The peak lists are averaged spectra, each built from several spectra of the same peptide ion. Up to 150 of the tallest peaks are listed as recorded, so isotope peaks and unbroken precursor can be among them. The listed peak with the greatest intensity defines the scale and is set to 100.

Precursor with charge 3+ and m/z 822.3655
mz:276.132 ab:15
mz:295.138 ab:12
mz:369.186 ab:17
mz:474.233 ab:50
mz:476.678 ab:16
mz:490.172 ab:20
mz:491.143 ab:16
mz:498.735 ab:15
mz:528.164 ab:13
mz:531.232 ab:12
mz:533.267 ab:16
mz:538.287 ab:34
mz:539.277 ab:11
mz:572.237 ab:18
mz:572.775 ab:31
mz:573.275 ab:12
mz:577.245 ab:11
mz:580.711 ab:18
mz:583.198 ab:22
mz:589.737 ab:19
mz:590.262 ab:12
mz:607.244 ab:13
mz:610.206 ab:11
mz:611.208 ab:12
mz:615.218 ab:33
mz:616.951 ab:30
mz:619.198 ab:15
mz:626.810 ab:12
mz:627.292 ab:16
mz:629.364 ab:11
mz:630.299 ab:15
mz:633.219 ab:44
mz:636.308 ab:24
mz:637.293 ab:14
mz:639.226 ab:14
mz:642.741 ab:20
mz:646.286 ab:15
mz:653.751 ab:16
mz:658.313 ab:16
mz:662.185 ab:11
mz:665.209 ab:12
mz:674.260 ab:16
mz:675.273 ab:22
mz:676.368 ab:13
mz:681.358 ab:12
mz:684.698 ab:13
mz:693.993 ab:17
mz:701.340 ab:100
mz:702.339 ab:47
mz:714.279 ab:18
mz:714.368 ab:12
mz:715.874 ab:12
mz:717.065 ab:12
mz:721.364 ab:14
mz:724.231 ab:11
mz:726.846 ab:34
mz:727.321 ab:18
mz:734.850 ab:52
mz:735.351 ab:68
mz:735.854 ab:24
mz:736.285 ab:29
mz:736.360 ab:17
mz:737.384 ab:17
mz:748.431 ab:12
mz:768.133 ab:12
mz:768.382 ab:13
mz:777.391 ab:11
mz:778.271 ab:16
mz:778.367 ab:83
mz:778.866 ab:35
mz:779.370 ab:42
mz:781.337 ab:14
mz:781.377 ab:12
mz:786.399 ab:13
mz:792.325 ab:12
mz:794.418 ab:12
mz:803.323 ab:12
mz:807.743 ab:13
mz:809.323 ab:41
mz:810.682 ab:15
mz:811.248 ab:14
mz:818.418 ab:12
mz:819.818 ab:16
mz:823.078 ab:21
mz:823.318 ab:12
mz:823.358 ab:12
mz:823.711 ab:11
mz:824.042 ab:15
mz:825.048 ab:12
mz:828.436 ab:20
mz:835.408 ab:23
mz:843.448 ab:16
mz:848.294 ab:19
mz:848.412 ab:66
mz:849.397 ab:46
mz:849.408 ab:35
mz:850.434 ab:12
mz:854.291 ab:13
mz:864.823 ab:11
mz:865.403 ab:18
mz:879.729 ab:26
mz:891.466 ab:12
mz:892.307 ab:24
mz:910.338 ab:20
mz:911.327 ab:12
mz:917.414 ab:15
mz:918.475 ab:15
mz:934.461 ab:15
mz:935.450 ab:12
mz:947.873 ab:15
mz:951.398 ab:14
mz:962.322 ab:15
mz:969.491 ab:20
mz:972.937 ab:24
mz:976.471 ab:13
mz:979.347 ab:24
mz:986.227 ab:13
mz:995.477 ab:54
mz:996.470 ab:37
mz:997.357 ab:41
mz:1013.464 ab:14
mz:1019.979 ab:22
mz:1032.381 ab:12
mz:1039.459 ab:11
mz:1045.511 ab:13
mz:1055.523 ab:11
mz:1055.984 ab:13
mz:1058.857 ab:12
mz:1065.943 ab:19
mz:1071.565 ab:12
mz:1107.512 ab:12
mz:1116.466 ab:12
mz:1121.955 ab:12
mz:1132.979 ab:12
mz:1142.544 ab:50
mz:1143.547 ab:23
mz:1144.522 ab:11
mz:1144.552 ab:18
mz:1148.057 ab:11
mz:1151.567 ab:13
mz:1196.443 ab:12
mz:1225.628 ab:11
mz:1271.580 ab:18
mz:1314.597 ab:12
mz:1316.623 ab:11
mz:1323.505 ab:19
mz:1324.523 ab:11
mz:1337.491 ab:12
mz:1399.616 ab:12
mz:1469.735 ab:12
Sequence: SVDSDEYNSPTQFFFYLYDK 90%
Modifications: none | Theoretical neutral mass: 2464.0747 Da | Matched intensity: 39% | Bond coverage: 9 of 19 | Order taken from the database: S1-E6, P10-Q12, L17-K20
Ions assigned:
- 701.340: y(5)
- 778.367: y(12)++
- 735.351: y(11)++ isotope
- 848.412: y(6)
- 995.477: y(7)
- 734.850: y(11)++
- 474.233: PTQF internal
- 1142.544: y(8)
- 702.339: y(5) isotope
- 633.219: b(6)
- 779.370: y(12)++ 2nd isotope
- 997.357: b(9)
- 996.470: y(7) isotope
- 849.408: y(6) isotope
- 778.866: y(12)++ isotope
- 538.287: y(4)
- 615.218: b(6)-H2O
- 735.854: y(11)++ 2nd isotope
- 972.937: y(15)-NH3++
- 979.347: b(9)-H2O
- 892.307: b(8)-H2O
- 1143.547: y(8) isotope
- 835.408: y(13)++
- 910.338: b(8)
- 1323.505: b(12)
- 1144.552: y(8) 2nd isotope
- 736.360: y(11)++ 3rd isotope
- 627.292: y(9)-NH3++
- 778.271: b(7)-H2O
- 626.810: y(9)-H2O++
- 911.327: b(8) isotope
- 1324.523: b(12) isotope

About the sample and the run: The sample under study is from Zea mays. Fragmentation used: CID.